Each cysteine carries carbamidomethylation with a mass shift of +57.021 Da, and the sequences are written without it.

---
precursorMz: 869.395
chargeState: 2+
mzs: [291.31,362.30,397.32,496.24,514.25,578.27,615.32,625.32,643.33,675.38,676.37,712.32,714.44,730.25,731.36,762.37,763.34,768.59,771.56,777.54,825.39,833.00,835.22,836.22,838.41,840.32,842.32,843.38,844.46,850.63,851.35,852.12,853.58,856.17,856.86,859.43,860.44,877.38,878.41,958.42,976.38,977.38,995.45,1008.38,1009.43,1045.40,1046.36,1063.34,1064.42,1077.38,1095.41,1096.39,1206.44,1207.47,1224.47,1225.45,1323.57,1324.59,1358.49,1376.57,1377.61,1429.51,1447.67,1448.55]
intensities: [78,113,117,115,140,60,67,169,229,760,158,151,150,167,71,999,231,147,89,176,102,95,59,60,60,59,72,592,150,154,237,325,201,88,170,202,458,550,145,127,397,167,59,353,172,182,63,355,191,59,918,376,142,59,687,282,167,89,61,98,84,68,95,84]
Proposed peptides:
1. ALTEVESMDSPSEAGSK, 99%
Molecular formula: C70H116N18O31S; Theoretical neutral mass: 1736.7775 Da; Share of listed intensity explained: 84%; Backbone bonds with an ion: 11 of 16; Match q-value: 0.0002
Marked peaks:
- 291.31: y3
- 362.30: y4
- 397.32: b4-H2O
- 496.24: b5-H2O
- 514.25: b5
- 578.27: y6
- 615.32: a6
- 625.32: b6-H2O
- 643.33: b6
- 675.38: y7
- 676.37: y7 M+1
- 712.32: b7-H2O
- 730.25: b7
- 731.36: b7 M+1
- 762.37: y8
- 763.34: y8 M+1
- 777.54: y15²⁺
- 843.38: b8-H2O
- 844.46: b8-H2O M+1
- 859.43: y9-H2O
- 860.44: precursor-H2O²⁺
- 877.38: y9
- 878.41: y9 M+1
- 958.42: b9-H2O
- 976.38: b9
- 977.38: b9 M+1
- 1008.38: y10
- 1009.43: y10 M+1
- 1045.40: b10-H2O
- 1046.36: b10-H2O M+1
- 1063.34: b10
- 1064.42: b10 M+1
- 1077.38: y11-H2O
- 1095.41: y11
- 1096.39: y11 M+1
- 1206.44: y12-H2O
- 1224.47: y12
- 1225.45: y12 M+1
- 1323.57: y13
- 1324.59: y13 M+1
- 1358.49: b13-H2O
- 1376.57: b13
- 1377.61: b13 M+1
- 1429.51: b14-H2O
- 1447.67: b14
- 1448.55: b14 M+1

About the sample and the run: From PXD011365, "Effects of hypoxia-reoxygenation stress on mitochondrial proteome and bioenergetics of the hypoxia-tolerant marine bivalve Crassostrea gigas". Sample: Magallana gigas. Conditions of this sample: material: gill mitochondria; extract: phosphoprotein-enriched mitochondrial proteins. Cleaved with trypsin. Fragment tolerance: 0.5 m/z.